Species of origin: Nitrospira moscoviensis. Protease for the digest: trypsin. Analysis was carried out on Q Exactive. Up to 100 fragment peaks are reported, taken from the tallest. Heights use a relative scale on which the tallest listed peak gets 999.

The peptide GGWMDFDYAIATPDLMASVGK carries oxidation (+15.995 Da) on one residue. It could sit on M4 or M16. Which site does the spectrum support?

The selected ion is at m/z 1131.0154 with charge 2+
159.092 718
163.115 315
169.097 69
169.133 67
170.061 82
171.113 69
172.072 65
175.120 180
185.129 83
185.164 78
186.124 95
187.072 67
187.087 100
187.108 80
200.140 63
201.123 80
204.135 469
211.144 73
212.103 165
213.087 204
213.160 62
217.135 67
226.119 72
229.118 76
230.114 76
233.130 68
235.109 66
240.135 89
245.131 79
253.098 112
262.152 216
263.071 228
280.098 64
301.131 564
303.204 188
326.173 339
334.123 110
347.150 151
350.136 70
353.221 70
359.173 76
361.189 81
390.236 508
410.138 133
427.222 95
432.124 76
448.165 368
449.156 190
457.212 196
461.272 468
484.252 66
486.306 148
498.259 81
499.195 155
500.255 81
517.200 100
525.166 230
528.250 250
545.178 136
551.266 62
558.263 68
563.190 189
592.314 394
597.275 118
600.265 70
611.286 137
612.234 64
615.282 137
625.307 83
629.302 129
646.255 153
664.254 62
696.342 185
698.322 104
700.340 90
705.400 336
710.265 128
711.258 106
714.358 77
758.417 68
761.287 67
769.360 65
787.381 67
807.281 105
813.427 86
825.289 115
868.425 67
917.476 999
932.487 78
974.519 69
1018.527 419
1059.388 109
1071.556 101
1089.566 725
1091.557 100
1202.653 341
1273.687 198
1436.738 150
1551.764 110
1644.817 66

What is seen for y9 at 917.476, y10 at 1018.527 and y11 at 1089.566 fits M4 and does not fit M16. Assigned site M4: GGWM(ox)DFDYAIATPDLMASVGK.

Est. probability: 99%
Fragment ions:
m/z 159.092: immonium W
m/z 185.129: int. AI
m/z 186.124: y2-H2O
m/z 187.108: y2-NH3
m/z 201.123: int. DL-CO
m/z 204.135: y2
m/z 213.087: int. PD
m/z 229.118: int. DL
m/z 235.109: int. YA
m/z 245.131: int. LM
m/z 263.071: int. M(ox)D
m/z 301.131: b3
m/z 303.204: y3
m/z 326.173: int. PDL
m/z 334.123: int. WM(ox)
m/z 350.136: int. DYA
m/z 390.236: y4
m/z 410.138: int. M(ox)DF
m/z 427.222: int. TPDL
m/z 448.165: b4
m/z 457.212: int. PDLM
m/z 461.272: y5
m/z 499.195: b5-CH4SO
m/z 525.166: int. M(ox)DFD
m/z 528.250: int. PDLMA
m/z 545.178: b5-H2O
m/z 563.190: b5
m/z 592.314: y6
m/z 615.282: int. PDLMAS
m/z 705.400: y7
m/z 710.265: b6
m/z 761.287: b7-CH4SO
m/z 807.281: b7-H2O
m/z 825.289: b7
m/z 917.476: y9
m/z 1018.527: y10
m/z 1059.388: b9
m/z 1071.556: y11-H2O
m/z 1089.566: y11
m/z 1202.653: y12
m/z 1273.687: y13
m/z 1436.738: y14
m/z 1551.764: y15